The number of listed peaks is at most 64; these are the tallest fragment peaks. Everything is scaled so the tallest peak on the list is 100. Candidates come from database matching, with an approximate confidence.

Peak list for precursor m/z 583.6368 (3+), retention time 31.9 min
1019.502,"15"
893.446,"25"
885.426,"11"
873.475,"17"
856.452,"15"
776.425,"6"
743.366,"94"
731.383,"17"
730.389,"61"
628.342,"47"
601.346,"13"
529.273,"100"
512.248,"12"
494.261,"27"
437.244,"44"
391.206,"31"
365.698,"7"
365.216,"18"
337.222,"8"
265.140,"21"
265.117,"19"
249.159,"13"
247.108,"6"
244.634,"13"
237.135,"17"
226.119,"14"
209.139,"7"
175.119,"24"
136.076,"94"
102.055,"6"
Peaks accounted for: immonium E 102.055, immonium Y 136.076, y1+ 175.119, a2+ 209.139, int. PQ 226.119, b2+ 237.135, b5++ 244.634, y4++ 265.140, int. PGPI 365.216, b7++ 365.698, b4+ 391.206, int. PGPIE 494.261, y4-NH3+ 512.248, y4+ 529.273, b6+ 601.346, y5+ 628.342, b7+ 730.389, y6+ 743.366, y7+ 856.452, b8+ 893.446
Matches:
- HVPGPIEYIDVPQER | 0.99
Elemental formula: C79H121N21O24; Calculated mass: 1747.8893 Da; Mass error: -0.4 ppm; Explained intensity: 81%; Backbone bonds with an ion: 10 of 14; Protein match: Alveolin domain containing intermediate filament IMC13 (BN1205_056730, B9PWN6); Residues: 178-192; Order not shown by the fragments: H1-V2, P3-G4, P12-E14

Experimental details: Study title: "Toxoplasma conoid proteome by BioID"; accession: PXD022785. The sample comes from Toxoplasma gondii RH. Recorded for this sample: strain: RH Δku80 TATi; material: tachyzoites; treatment: biotin; dose: 150 µM; time: 24 h; medium: ED1 medium in human foreskin fibroblasts; extract: streptavidin pulldown. Peptides were produced with trypsin as the protease. Measured on Q Exactive.